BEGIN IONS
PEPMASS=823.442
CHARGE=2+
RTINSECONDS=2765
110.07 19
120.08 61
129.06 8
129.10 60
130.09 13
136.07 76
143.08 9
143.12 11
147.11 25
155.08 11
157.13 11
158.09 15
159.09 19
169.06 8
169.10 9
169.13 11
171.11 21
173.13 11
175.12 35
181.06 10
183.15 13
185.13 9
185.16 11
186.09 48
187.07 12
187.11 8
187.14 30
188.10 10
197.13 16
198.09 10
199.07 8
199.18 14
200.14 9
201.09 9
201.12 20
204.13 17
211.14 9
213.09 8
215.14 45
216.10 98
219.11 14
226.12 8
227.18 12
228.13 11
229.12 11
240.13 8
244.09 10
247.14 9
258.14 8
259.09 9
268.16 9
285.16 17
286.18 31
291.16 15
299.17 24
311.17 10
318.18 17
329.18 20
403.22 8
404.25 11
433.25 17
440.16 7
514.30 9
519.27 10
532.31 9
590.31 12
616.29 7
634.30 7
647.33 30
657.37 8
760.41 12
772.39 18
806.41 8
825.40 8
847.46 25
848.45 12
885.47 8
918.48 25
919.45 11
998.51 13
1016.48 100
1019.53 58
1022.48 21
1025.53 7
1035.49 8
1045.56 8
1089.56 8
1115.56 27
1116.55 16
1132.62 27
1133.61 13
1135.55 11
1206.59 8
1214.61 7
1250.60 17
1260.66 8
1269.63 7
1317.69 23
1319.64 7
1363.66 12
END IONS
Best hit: SQLGQITASIGADISGK
Assignment confidence: 99%
Elemental formula: C69H120N20O26
Calculated mass: 1644.8683 Da
Matched intensity: 35%
Annotated peaks: 129.10 y1-18, 130.09 y1-17, 147.11 y1, 187.11 y2-17, 188.10 a2, 198.09 b2-18, 199.07 b2-17, 204.13 y2, 216.10 b2, 240.13 internal-SIG-18, 244.09 internal-GAD, 258.14 internal-SIG, 268.16 internal-ITA-18, 286.18 internal-ITA, 291.16 y3, 299.17 internal-QLG, 311.17 b3-18, 329.18 b3, 404.25 y4, 519.27 y5, 590.31 y6, 647.33 y7, 760.41 y8, 847.46 y9, 918.48 y10, 1019.53 y11, 1132.62 y12, 1260.66 y13, 1317.69 y14

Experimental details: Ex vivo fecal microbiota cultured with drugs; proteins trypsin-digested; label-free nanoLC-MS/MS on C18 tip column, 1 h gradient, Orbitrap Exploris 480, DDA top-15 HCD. Sample details: organism: human gut metagenome; material: feces (ex vivo cultured gut microbiota). The protein sample was treated with trypsin for digestion. Instrument: Orbitrap Exploris 480 (fragmentation by HCD).